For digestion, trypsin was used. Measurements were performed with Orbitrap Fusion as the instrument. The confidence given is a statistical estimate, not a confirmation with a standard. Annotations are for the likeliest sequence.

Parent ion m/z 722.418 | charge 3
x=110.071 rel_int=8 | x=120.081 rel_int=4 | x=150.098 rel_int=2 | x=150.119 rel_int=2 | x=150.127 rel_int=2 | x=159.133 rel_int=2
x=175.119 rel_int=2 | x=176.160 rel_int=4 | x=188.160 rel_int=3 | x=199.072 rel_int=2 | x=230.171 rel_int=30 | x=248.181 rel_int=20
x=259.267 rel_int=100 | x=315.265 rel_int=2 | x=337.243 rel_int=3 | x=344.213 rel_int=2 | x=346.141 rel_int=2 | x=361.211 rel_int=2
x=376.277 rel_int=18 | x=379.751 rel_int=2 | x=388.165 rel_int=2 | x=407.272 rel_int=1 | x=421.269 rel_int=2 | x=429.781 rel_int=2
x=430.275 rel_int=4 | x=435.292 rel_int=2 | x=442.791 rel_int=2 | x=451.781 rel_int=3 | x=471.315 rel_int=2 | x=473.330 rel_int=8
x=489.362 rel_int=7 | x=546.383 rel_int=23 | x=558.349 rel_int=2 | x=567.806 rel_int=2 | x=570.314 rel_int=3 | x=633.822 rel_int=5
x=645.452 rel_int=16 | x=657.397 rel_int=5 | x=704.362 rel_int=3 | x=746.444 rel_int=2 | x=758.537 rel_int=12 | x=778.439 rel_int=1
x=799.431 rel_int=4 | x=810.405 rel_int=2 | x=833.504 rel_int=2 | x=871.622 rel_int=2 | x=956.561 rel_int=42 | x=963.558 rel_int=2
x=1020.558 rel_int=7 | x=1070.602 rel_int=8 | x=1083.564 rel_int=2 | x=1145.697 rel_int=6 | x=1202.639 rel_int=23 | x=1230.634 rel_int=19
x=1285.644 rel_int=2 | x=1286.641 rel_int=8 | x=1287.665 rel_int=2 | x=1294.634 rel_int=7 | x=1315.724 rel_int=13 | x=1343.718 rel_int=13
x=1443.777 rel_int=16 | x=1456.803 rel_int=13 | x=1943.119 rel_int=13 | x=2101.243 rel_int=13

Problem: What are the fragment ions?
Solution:
y1 +K[+229.1629]: 376.277
y2 +I: 489.362
y3 +G: 546.383
y4 +V: 645.452
y5 +L: 758.537
y6 +I: 871.622
y8 +NC[+57.0215]: 1145.697
b1 +[+229.1629]-N: 344.213
b3^2 +K[+229.1629]G: 379.751
b5 +M[+15.9949]N[+0.9840]: 1020.558
b6^2 +N: 567.806
b7 +C[+57.0215]: 1294.634
b8^2 +I: 704.362
b5-CH4SO: 956.561
b6-CH4SO: 1070.602
b7-CH4SO: 1230.634
b8-CH4SO: 1343.718
b9-CH4SO: 1456.803
cleaved tag: 230.171

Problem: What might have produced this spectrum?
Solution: [+229.1629]-NK[+229.1629]GM[+15.9949]N[+0.9840]NC[+57.0215]ILVGIK[+229.1629], 98%

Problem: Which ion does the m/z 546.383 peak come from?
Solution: m/z 546.383 corresponds to y3, i.e. the last 3 residues (GIK), charge 1+.

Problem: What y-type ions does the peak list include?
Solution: y1, y2, y3, y4, y5, y6 and y8.

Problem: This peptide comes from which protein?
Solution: Bifunctional protein PyrR (pyrR, P39765), residues 28 to 40.